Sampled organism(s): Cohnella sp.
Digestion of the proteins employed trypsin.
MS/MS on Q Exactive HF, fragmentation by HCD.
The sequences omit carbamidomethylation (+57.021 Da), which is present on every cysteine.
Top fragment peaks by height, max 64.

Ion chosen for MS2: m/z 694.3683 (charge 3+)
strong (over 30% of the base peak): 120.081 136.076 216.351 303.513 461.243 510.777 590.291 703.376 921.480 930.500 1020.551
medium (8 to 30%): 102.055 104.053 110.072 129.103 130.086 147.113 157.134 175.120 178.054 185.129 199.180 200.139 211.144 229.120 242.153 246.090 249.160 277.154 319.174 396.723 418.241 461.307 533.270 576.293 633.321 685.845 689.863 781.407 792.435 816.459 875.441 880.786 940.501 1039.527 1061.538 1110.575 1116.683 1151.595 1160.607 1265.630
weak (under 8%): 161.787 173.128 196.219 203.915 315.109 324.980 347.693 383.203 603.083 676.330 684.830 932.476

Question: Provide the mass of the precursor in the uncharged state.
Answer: 2080.083 Da, found by subtracting 1.00728 from the m/z and multiplying the difference by 3.

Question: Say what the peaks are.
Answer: 102.055 = immonium E, 104.053 = immonium M, 175.120 = y1, 229.120 = int(VE), 246.090 = int(MN), 319.174 = y3, 383.203 = b3, 396.723 = b7^2, 418.241 = y4, 461.243 = b8^2, 510.777 = b9^2, 533.270 = y5, 576.293 = b10^2, 590.291 = y6, 633.321 = b11^2, 689.863 = b12^2, 703.376 = y7, 792.435 = b7, 816.459 = y8, 921.480 = b8, 930.500 = y9, 1020.551 = b9, 1061.538 = y10, 1151.595 = b10, 1160.607 = y11, 1265.630 = b11

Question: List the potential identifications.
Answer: RPEPNVVEVMNIIGDVSGR
Confidence: 99%
Lower-ranked matches: none close

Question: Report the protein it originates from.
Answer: Ribose-phosphate pyrophosphokinase (prs, A0ABT6TRF6, Cohnella hashimotonis), residues 198 to 216.

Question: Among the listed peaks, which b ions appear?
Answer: b3, b7, b8, b9, b10, b11 and b12.

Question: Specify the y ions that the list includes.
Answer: y1, y3, y4, y5, y6, y7, y8, y9, y10 and y11.

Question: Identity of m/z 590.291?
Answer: For m/z 590.291, the assignment is y6: the last 6 residues (GDVSGR), charge 1+.